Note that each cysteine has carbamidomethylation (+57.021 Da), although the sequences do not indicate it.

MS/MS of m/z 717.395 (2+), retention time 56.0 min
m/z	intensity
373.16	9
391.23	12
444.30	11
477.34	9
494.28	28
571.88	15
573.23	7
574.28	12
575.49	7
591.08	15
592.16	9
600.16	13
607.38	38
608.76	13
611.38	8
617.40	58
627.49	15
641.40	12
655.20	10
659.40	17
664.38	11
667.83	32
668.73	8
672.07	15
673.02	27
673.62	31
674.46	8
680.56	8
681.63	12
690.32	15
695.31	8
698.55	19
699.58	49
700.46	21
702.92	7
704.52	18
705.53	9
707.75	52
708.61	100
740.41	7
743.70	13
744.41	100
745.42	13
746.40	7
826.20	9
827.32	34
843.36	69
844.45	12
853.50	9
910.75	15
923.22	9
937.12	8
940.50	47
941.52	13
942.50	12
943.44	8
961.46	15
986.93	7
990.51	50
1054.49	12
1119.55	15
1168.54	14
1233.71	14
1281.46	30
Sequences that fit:
#1 VTNEFVHINNLK[Label:13C(6)] 0.99
PTMs: a heavy SILAC label on K12
Monoisotopic mass: 1432.7770 Da
Share of listed intensity explained: 56%
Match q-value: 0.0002
From protein: Serine/threonine-protein phosphatase 6 catalytic subunit (Ppp6c, Q9CQR6)
Taxon: Mus musculus
Precursor neutral mass: 1432.775 Da
Order not shown by the fragments: none
Labelled peaks: 744.41 y6 | 708.61 precursor-H2O²⁺ | 843.36 y7 | 617.40 y10²⁺ | 990.51 y8 | 940.50 b8 | 607.38 y5 | 827.32 b7 | 667.83 y11²⁺ | 1281.46 b11 | 494.28 y4 | 690.32 b6 | 1119.55 y9 | 1233.71 y10 | 1168.54 b10 | 941.52 b8 isotope | 745.42 y6 isotope | 1054.49 b9 | 641.40 b11²⁺ | 574.28 b5-NH3 | 844.45 y7 isotope | 444.30 b4 | 573.23 b5-H2O

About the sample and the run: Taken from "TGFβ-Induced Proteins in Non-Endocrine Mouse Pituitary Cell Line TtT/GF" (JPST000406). The sample was sourced from Mus musculus. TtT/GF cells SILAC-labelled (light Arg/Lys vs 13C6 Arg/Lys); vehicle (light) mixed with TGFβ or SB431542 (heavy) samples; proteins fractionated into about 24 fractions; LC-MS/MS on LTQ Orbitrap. Experimental condition: strain: TtT/GF; material: cultured cells; silac mix: vehicle (light) and SB431542 TGFβ receptor I inhibitor (heavy); fraction: fraction 15. Proteins were cut into peptides with trypsin. The instrument was LTQ Orbitrap. Fragments were measured at unit resolution, so match them within 0.5 m/z.